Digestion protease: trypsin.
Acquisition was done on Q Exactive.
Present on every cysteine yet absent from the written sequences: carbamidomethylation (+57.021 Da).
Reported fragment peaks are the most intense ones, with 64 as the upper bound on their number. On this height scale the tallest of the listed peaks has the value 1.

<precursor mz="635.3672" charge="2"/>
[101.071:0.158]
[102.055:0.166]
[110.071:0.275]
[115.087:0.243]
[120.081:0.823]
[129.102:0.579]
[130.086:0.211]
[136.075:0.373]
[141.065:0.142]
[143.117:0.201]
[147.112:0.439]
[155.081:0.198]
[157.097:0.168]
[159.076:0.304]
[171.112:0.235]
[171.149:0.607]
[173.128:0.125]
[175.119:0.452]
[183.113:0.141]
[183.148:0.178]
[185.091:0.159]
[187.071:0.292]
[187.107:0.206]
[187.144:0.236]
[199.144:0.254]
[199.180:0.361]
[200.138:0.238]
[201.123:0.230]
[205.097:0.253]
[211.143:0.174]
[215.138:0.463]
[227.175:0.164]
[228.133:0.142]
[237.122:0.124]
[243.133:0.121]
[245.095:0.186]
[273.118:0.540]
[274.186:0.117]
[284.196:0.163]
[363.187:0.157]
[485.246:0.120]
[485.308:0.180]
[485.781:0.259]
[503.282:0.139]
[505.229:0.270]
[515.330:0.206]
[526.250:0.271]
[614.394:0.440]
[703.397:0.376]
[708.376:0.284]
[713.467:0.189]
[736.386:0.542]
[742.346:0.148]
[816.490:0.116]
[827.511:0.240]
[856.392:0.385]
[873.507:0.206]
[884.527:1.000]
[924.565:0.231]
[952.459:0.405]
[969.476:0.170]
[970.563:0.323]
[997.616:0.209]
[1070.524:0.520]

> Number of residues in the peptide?
Residues: 12.

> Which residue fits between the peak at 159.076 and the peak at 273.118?
The distance between the peaks is 114.042, which fits the residue mass of asparagine (N), 114.043.

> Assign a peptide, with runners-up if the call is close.
TGNLGNVVQIVR
Estimated probability: 99%

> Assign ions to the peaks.
- Imm-Q, 101.071
- b2-H2O, 141.065
- b2, 159.076
- y1, 175.119
- b3, 273.118
- y2, 274.186
- y4, 515.330
- y5, 614.394
- y6, 713.467
- y7, 827.511
- y8, 884.527
- y9, 997.616
Probable second peptide in the scan: FGISEPIYSEK (2+), giving y1 147.112, b2 205.097, y3 363.187, y4 526.250, y6 736.386, y8 952.459